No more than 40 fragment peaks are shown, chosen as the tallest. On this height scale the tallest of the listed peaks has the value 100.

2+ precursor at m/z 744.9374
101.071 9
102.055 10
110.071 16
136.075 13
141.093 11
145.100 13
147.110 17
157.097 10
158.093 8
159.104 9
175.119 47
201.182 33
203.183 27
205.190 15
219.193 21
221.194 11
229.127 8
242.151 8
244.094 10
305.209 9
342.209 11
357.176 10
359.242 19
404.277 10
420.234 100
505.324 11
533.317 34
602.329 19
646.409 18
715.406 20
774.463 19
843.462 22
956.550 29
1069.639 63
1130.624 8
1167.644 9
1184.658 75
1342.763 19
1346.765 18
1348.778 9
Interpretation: [+304.2054]-DLLQLGGELAR - confident, 99%
PTMs: an iTRAQ 8-plex tag on the N-terminus | Error: -0.8 ppm | Intensity explained: 59% | Backbone bonds with an ion: 7 of 10 | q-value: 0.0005 | Neutral mass: 1487.860 Da | Order not fixed by the main ion series: G6-E8, L9-A10
Fragment ions:
101.071 9 immonium Q
102.055 10 immonium E
110.071 16 ?
136.075 13 ?
141.093 11 ?
145.100 13 ?
147.110 17 ?
157.097 10 ?
158.093 8 y1-NH3+
159.104 9 ?
175.119 47 y1+
201.182 33 ?
203.183 27 ?
205.190 15 ?
219.193 21 ?
221.194 11 ?
229.127 8 y2-NH3+
242.151 8 LQ internal
244.094 10 GGE internal
305.209 9 intact tag
342.209 11 y3-NH3+
357.176 10 LGGE internal
359.242 19 y3+
404.277 10 ?
420.234 100 b1+
505.324 11 a2+
533.317 34 b2+
602.329 19 y6+
646.409 18 b3+
715.406 20 y7+
774.463 19 b4+
843.462 22 y8+
956.550 29 y9+
1069.639 63 y10+
1130.624 8 b8+
1167.644 9 ?
1184.658 75 ?
1342.763 19 ?
1346.765 18 ?
1348.778 9 ?

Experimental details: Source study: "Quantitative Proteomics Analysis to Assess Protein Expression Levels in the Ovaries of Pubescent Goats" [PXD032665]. The origin of the sample is Capra hircus. Recorded for this sample: strain: Anhui white goat; material: ovary; itraq mix: prepubertal and pubertal ovaries. Peptides were generated by digestion with trypsin. The peptides were measured on Q Exactive HF.